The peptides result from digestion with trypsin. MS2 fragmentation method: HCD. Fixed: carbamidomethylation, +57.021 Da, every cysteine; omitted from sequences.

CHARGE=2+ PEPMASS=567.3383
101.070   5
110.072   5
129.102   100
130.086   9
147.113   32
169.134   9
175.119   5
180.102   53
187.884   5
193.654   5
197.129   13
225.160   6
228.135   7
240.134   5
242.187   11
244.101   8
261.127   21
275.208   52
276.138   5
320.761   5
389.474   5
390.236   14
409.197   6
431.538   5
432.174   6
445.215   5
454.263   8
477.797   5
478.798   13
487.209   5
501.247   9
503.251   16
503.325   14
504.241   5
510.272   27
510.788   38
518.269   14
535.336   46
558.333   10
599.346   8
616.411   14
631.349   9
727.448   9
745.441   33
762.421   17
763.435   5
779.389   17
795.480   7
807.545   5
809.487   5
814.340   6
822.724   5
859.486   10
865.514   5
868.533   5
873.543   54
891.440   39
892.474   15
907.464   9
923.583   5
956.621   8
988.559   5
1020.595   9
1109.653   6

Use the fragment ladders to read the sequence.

From precursor m/z 567.3383 and charge 2+, the neutral mass comes to 1132.662 Da.

y series, read from the C-terminus, beginning at water plus a proton (19.018):
y1 147.113: +128.095 = K
y2 275.208: +128.095 = K
y3 390.236: +115.028 = D
y4 503.325: +113.089 = L/I
y5 616.411: +113.086 = L/I
y6 745.441: +129.030 = E
y7 873.543: +128.102 = K
y8 1020.595: +147.052 = M(+15.99)
Last y -> MH+ (whole peptide): 113.07 = L/I

In the b series, reading runs from the N-terminus and begins at a proton (1.007):
b2 261.127: +260.120 = a mass that would fit L/I + M(+15.99), or P + Y
b4 518.269: +257.142 = a mass that would fit E + K, or R + T
b5 631.349: +113.080 = L/I

LM[+15.9949]KEILDKK is the matched peptide, and its calculated mass is 1132.653 Da. Note that the steps do not separate L from I.

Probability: 0.90
Assignments: 147.11: y(1)+ +K, 275.21: y(2)+ +K, 390.24: y(3)+ +D, 503.33: y(4)+ +L, 616.41: y(5)+ +I, 745.44: y(6)+ +E, 873.54: y(7)+ +K, 1020.60: y(8)+ +M[+15.9949], 510.79: y(8)++, 261.13: b(2)+ +LM[+15.9949], 518.27: b(4)+ +KE, 631.35: b(5)+ +I, 129.10: y(1)-H2O+, 130.09: y(1)-NH3+, 727.45: y(6)-H2O+, 197.13: b(2)-CH4SO+, 501.25: b(4)-NH3+, 535.34: prec-CH4SO++, 558.33: prec-H2O++